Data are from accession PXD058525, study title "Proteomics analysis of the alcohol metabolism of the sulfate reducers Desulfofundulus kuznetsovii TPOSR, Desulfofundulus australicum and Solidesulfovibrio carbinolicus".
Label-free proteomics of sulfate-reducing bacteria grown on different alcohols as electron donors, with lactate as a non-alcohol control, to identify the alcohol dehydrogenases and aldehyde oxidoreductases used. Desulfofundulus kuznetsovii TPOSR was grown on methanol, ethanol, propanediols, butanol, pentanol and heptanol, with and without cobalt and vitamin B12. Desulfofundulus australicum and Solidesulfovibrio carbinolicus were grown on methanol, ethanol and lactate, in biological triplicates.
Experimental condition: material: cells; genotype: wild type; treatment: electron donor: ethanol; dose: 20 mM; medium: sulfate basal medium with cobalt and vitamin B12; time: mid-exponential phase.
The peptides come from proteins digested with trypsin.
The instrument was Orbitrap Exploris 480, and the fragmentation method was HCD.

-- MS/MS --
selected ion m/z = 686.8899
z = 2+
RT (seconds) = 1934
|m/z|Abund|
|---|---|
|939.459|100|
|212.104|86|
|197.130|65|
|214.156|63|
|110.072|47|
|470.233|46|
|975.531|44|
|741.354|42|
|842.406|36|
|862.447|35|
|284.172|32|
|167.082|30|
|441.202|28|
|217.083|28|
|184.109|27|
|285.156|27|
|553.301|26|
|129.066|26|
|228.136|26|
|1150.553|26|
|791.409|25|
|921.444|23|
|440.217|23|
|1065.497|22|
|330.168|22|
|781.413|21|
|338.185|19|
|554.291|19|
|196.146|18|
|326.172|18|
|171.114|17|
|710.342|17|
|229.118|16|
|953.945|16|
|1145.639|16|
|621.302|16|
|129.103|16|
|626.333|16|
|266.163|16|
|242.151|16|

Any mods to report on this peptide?
No, nothing to report.

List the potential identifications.
NLGIIAGLPADYR
Confidence: secure
Not ruled out: none

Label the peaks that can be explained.
228.136  b2
285.156  b3
338.185  y2
621.302  y5
791.409  y7
862.447  y8
975.531  y9
1145.639  y11
Probably mixed in: QITDLLDAAGMKYHVYDETIPNPTDENVHK, charge 5, m/z 686.34; its peaks: b2 242.151, y2 284.172, y5 626.333, y6 741.354, y7 842.406, y8 939.459, y10 1150.553